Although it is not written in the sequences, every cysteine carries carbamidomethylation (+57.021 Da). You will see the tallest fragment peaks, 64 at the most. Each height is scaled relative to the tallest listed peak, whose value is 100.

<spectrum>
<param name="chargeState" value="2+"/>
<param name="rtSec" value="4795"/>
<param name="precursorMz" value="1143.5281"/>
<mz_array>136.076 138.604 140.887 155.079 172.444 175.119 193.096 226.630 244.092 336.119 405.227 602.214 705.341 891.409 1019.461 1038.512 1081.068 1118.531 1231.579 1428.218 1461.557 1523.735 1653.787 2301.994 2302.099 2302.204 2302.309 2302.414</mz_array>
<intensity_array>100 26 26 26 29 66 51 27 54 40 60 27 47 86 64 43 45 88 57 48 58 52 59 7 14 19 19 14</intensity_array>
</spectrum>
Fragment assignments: 136.076 (immonium Y), 175.119 (y1), 193.096 (a2), 244.092 (int DQ), 336.119 (b3), 405.227 (y3), 705.341 (y6), 891.409 (y7), 1019.461 (y8), 1118.531 (y9), 1523.735 (y12)
First choice: GYDQAVEEYLVQWQGDMVR - 0.90
Modifications: none
Elemental formula: C101H148N26O33S
Share of listed intensity explained: 57%
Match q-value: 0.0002
Protein: Alpha-D-phosphohexomutase alpha/beta/alpha domain-containing protein (HMPREF9195_00290, A0AA87TH41)
Protein positions: 594-612
Residues whose order the peaks leave open: G1-D3, Q4-E7, E8-L10, Q14-D16, M17-V18

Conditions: Enzymatic digestion was performed using trypsin. Measured on Q Exactive.